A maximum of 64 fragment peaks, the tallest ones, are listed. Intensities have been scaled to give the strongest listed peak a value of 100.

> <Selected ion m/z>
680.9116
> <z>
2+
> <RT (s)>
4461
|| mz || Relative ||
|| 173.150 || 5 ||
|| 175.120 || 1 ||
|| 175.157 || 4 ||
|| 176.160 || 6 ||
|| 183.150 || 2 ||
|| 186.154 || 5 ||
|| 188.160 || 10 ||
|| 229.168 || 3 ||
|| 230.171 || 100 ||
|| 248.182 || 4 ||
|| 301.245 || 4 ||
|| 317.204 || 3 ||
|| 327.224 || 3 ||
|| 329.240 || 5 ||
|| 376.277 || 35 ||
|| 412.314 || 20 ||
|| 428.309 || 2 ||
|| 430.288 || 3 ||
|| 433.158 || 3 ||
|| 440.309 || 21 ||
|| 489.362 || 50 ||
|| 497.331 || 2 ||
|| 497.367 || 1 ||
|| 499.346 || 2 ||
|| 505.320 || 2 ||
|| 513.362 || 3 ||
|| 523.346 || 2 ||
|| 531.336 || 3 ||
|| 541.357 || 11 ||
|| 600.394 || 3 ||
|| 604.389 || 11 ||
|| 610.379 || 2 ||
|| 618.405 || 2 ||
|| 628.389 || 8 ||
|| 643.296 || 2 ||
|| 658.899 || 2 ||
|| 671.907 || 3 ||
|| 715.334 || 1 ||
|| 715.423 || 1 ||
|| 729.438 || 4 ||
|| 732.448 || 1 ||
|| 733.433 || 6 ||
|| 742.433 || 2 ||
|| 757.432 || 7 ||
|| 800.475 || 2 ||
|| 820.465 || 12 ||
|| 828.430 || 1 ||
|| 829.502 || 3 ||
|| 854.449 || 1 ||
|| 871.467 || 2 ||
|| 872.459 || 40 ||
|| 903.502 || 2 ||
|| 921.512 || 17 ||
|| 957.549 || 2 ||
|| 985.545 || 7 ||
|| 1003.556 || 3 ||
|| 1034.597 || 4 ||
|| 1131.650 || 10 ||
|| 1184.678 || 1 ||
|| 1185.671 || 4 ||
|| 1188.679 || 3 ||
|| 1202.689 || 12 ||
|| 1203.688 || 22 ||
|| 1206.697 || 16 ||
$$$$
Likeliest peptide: (tmt)-PITSEDIK(tmt)
Conf.: 0.99
Calculated monoisotopic mass: 1359.8015 Da
Protein: ATP-dependent 6-phosphofructokinase, muscle type (Pfkm, P47857)
Position in protein: 273-280
Organism: Mus musculus
Precursor neutral mass: 1359.809 Da
Peak labels:
  230.171 tag ion
  327.224 b1
  376.277 y1
  412.314 a2
  433.158 int. TSED
  440.309 b2
  489.362 y2
  513.362 a3
  523.346 b3-H2O
  541.357 b3
  600.394 a4
  604.389 y3
  610.379 b4-H2O
  628.389 b4
  671.907 precursor-H2O^2
  715.423 y4-H2O
  729.438 a5
  733.433 y4
  757.432 b5
  820.465 y5
  854.449 b6-H2O
  872.459 b6
  903.502 y6-H2O
  921.512 y6
  957.549 a7
  985.545 b7
  1034.597 y7

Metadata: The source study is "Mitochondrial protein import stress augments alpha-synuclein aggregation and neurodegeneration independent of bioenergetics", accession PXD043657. The sample under study is from Mus musculus. Sample details: material: spinal cord, Triton X-100 insoluble fraction; extract: 0.5% Triton X-100 insoluble fraction. The proteins had been digested by trypsin. Tandem mass spectra were obtained on Orbitrap Fusion Lumos.